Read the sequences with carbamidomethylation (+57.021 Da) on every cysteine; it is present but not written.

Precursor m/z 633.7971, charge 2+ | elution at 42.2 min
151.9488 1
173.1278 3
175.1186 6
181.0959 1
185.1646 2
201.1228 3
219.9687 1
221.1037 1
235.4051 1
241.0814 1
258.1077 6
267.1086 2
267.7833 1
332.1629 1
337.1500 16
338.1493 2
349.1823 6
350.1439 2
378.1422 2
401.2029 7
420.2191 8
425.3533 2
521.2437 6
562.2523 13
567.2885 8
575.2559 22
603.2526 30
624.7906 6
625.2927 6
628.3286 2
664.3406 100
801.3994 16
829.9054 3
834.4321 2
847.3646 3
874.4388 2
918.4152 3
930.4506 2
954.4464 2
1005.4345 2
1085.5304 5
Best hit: [-17.0265]-QPQEHPFASSR
Assignment confidence: almost certain
Elemental formula: C55H79N17O18
Explained intensity: 83%
Bond coverage: 8 of 10
Observed mass: 1265.580 Da
Order taken from the database: Q1-Q3
Matched peaks: y1 175.1186, a2 181.0959, internal-QE 258.1077, internal-EH 267.1086, b3 337.1500, y3 349.1823, y7²⁺ 401.2029, y4 420.2191, y9-NH3²⁺ 521.2437, y5 567.2885, a5 575.2559, b5 603.2526, p-H2O²⁺ 624.7906, p-H2O²⁺ M+1 625.2927, y6 664.3406, y7 801.3994, b7 847.3646, b8 918.4152, b9 1005.4345

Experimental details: This sample is of Homo sapiens origin. Recorded for this sample: strain: NB4; material: cells; medium: RPMI-1640; method: label-free nanoLC-MS/MS, Q Exactive, Top10 HCD. MS2 fragmentation method: HCD.